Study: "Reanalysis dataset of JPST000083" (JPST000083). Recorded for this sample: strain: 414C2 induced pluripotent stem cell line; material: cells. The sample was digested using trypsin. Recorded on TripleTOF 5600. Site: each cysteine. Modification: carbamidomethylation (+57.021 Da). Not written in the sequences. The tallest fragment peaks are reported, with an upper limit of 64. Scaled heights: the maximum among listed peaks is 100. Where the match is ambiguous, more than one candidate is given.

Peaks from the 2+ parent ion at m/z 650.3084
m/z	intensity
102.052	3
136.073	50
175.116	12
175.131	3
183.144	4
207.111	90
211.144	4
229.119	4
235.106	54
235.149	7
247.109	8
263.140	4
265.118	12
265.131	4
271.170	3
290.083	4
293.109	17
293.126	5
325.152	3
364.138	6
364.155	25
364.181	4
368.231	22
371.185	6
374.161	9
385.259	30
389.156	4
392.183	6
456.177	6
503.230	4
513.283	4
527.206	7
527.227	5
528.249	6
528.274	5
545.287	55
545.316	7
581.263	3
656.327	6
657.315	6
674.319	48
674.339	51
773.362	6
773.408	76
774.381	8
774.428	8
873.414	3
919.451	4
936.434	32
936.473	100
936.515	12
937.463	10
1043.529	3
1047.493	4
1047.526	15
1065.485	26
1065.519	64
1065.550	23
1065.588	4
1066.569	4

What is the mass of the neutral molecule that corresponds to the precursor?
First m/z − 1.00728, then × 2: 1298.602 Da.

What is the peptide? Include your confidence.
AYEYVECPIR
Confidence in the match: 99%

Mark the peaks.
y1 175.116
a2 207.111
PI internal 211.144
VE internal 229.119
b2 235.106
YV internal 263.140
EC internal 290.083
b3 364.155
y3-NH3 368.231
y3 385.259
EYV internal 392.183
YEY internal 456.177
b4 527.206
y4 545.287
y5-H2O 656.327
y5-NH3 657.315
y5 674.319
y6 773.408
y7-NH3 919.451
y7 936.473
y8-H2O 1047.493
y8 1065.519

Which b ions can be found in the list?
b2, b3 and b4.

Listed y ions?
y1, y3, y4, y5, y6, y7 and y8.

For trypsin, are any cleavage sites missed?
It has none.

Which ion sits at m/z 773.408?
m/z 773.408 is labelled y6, which refers to the last 6 residues (VECPIR), charge 1+.